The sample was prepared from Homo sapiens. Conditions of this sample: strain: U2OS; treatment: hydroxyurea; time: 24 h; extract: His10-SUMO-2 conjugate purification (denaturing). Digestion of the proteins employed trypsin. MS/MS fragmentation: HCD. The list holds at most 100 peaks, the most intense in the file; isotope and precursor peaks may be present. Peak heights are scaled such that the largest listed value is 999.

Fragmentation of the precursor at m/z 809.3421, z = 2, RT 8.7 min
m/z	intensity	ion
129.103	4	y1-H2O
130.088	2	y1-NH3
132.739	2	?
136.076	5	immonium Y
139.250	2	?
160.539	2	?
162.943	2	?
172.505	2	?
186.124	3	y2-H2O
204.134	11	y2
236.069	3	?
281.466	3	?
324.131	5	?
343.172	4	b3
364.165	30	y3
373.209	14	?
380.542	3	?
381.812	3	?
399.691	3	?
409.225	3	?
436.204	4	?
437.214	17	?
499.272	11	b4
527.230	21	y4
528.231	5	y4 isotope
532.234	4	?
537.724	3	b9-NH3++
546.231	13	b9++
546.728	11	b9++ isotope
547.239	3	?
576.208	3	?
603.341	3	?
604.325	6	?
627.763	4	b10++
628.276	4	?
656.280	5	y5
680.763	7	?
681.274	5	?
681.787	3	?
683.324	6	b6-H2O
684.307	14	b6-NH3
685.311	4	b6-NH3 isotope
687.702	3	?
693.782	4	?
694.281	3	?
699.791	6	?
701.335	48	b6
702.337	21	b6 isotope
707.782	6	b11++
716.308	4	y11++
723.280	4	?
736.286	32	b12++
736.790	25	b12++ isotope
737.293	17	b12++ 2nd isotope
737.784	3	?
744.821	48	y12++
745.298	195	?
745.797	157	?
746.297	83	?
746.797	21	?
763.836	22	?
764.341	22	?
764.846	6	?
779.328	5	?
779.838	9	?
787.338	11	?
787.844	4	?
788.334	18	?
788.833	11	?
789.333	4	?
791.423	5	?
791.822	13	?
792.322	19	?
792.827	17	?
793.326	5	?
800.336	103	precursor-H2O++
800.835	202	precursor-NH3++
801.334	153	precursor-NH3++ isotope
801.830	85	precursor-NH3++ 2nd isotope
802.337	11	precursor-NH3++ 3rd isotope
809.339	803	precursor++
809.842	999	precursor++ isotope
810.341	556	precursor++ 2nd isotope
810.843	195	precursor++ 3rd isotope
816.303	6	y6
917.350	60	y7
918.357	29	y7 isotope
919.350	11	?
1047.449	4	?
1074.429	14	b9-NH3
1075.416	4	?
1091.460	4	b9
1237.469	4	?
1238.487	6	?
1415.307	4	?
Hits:
1. EGRRSDTC[+57.0215]EYC[+57.0215]GK (prob. 99%)
Elemental formula: C62H100N22O25S2; Error: +1.5 ppm; Matched intensity: 82%; Cleavages seen: 11 of 12; Observed mass: 1616.670 Da; Order not shown by the fragments: S5-D6